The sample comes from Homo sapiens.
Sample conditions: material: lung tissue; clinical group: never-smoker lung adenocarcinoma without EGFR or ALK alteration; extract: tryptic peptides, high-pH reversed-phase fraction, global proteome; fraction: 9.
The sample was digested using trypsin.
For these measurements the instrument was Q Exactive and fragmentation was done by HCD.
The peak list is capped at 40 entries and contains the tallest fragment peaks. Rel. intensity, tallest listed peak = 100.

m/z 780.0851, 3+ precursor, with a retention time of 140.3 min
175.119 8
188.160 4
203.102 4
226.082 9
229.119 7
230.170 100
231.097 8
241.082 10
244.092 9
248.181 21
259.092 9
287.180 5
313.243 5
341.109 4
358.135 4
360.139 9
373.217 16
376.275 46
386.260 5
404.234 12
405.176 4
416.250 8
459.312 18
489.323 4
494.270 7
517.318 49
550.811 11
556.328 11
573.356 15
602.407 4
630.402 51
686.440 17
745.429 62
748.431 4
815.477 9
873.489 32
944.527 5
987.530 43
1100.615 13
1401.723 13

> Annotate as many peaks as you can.
- y1 +K[TMT6plex], 376.275
- b2 +[TMT6plex]-SS, 404.234
- b3 +L, 517.318
- b4 +L, 630.402
- b5 +D, 745.429
- b6 +Q, 873.489
- b7 +N, 987.530
- b8 +L, 1100.615
- y2-CH4SO, 459.312
- y3-CH4SO, 573.356
- y4-CH4SO, 686.440
- y5-CH4SO, 815.477
- y6-CH4SO, 944.527
- a3, 489.323
- a4, 602.407
- TE-CO internal, 203.102
- LD internal, 229.119
- TE internal, 231.097
- EE-H2O internal, 241.082
- DQ internal, 244.092
- EE internal, 259.092
- DQN internal, 358.135
- TEE internal, 360.139
- intact tag, 230.170

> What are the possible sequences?
* [TMT6plex]-SSLLDQNLTEEEINM[Oxidation]K[TMT6plex], 0.90

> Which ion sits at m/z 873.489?
The signal at m/z 873.489 is annotated b6: the first 6 residues (SSLLDQ), charge 1+.